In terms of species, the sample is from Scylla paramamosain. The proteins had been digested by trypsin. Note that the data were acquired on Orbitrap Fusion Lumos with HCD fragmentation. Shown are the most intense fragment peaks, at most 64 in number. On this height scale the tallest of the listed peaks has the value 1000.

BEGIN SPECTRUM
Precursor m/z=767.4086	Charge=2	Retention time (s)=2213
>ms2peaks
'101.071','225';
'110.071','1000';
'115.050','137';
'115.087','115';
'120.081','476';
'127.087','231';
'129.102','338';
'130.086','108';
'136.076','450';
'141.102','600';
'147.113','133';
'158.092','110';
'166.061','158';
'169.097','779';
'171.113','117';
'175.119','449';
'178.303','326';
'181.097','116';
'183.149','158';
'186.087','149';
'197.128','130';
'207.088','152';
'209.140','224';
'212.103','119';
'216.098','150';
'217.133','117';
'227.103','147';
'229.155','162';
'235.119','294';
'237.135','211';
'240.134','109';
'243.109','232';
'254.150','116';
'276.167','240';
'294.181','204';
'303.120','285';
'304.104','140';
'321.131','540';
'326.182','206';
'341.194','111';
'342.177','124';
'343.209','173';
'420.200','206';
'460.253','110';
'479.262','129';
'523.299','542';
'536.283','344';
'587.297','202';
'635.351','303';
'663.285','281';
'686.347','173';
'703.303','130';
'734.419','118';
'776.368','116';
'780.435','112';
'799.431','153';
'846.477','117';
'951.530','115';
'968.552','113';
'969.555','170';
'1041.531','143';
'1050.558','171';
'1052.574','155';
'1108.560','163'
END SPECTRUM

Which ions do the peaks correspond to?
147.113: y(1) +K, 294.181: y(2) +F, 479.262: y(4) +GQ, 536.283: y(5) +G, 635.351: y(6) +V, 734.419: y(7) +V, 1050.558: y(11), 169.097: b(2) +PA, 129.102: y(1)-H2O, 130.086: y(1)-NH3, 141.102: a(2), 240.134: int APA, 243.109: int GGQ, 342.177: int VGGQ, 101.071: immonium Q, 120.081: immonium F

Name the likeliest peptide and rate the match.
PAPAFSGTAVVGGQFK
Estimated confidence: 98%

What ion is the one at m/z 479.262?
Ion: y(4). m/z: 479.262. Corresponds to the last 4 residues (GQFK), charge 1+.